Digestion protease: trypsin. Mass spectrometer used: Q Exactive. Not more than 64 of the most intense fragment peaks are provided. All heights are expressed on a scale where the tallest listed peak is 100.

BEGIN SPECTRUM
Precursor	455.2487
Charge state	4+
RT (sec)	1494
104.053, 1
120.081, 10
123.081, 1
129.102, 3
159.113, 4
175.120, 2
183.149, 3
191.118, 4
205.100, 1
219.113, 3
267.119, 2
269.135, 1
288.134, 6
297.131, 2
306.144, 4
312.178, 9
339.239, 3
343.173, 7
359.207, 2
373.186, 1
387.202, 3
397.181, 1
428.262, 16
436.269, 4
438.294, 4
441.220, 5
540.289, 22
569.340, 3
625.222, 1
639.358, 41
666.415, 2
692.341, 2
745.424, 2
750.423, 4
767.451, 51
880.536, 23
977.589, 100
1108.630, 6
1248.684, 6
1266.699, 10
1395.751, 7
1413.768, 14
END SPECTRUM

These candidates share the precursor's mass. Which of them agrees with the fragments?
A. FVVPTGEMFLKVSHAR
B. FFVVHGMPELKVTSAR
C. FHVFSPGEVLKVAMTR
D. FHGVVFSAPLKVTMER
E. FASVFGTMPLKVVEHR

The answer is FASVFGTMPLKVVEHR, option E.

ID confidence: 0.99
Fragment matches: immonium M at 104.053, immonium F at 120.081, y1 at 175.120, a2 at 191.118, b2 at 219.113, b3-H2O at 288.134, b3 at 306.144, y2 at 312.178, int(PLK) at 339.239, b4-H2O at 387.202, y3 at 441.220, y4 at 540.289, y5 at 639.358, int(PLKVVE) at 666.415, b7-H2O at 692.341, y6-NH3 at 750.423, y6 at 767.451, y7 at 880.536, y8 at 977.589, y9 at 1108.630, y11-H2O at 1248.684, y11 at 1266.699, y12-H2O at 1395.751, y12 at 1413.768